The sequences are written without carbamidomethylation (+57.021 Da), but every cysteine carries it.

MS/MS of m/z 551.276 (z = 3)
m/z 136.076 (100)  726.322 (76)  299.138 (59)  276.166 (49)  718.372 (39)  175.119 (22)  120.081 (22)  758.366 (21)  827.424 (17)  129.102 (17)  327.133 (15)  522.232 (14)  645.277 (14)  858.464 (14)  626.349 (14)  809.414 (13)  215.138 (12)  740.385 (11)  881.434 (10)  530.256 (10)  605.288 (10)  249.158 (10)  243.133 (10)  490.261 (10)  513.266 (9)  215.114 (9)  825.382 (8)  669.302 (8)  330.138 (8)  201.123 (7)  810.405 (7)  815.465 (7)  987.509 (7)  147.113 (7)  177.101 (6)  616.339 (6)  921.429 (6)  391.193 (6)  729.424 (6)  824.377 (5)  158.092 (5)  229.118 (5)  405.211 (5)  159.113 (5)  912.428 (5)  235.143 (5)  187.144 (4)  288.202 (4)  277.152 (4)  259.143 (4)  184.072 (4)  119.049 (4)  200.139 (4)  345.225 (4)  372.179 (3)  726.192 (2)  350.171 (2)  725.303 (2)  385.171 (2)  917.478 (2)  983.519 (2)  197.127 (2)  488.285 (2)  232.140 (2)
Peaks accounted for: 120.081: Imm-F, 158.092: y1-NH3, 175.119: y1, 276.166: y2, 385.171: internal PEGT, 391.193: y3, 405.211: b8-H2O(2+), 513.266: b5, 522.232: y4, 626.349: b6, 669.302: y5, 726.322: y6, 740.385: b7, 809.414: b8-H2O, 810.405: b8-NH3, 827.424: b8, 912.428: y8, 983.519: b10
Peptide: KPEGTINSVGFMDTR
Chance of being right: 0.99
Modifications: none; Elemental formula: C70H114N20O24S; Intensity explained: 37%; Bond coverage: 10 of 14; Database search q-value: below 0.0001; Organism: Mus musculus; Observed mass: 1650.806 Da; Residues whose order the peaks leave open: K1-T5

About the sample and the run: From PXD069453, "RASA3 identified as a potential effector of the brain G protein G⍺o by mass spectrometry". Species: Mus musculus. The sample: material: whole brain lysate immunoprecipitate; treatment: anti-Gαo IP, GTPγS; dose: 100 µM nucleotide; extract: gel plug in-gel tryptic digest. Protease used: trypsin. The mass spectrometer used was Q Exactive Plus, with HCD as the fragmentation method.